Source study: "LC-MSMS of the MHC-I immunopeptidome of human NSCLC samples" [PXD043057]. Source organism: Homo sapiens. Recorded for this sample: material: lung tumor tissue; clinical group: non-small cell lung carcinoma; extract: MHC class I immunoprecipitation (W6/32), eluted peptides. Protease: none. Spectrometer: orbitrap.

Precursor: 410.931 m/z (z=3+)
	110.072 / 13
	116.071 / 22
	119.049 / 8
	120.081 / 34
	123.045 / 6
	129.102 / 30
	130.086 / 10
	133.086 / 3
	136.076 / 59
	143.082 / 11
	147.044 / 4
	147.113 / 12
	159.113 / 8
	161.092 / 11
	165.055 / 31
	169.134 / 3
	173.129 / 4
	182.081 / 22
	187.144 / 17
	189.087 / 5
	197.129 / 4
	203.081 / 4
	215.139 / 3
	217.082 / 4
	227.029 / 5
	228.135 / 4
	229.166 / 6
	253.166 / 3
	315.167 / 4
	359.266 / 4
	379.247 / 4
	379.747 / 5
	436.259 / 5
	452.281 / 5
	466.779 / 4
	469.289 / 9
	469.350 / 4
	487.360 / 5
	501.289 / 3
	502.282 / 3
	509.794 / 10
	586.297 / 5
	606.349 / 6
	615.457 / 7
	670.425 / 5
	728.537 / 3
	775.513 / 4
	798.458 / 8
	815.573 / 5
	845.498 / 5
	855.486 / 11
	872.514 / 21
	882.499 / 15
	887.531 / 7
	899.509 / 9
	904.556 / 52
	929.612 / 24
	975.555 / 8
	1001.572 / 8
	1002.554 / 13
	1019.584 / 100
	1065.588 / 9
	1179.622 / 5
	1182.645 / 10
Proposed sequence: STINSIKKVLK (confident)
PTMs: none | Calculated mass: 1229.7707 Da | Matched intensity: 20% | Bonds covered: 8 of 10 | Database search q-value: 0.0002 | Protein match: Unconventional myosin-Va (MYO5A, Q9Y4I1) | Neutral mass: 1229.771 Da
Peak labels: 129.102: y1-H2O, 130.086: y1-NH3, 147.113: y1, 161.092: a2, 189.087: b2, 359.266: y3, 469.350: y4-H2O, 487.360: y4, 615.457: y5, 728.537: y6, 815.573: y7, 855.486: b8-NH3, 872.514: b8, 929.612: y8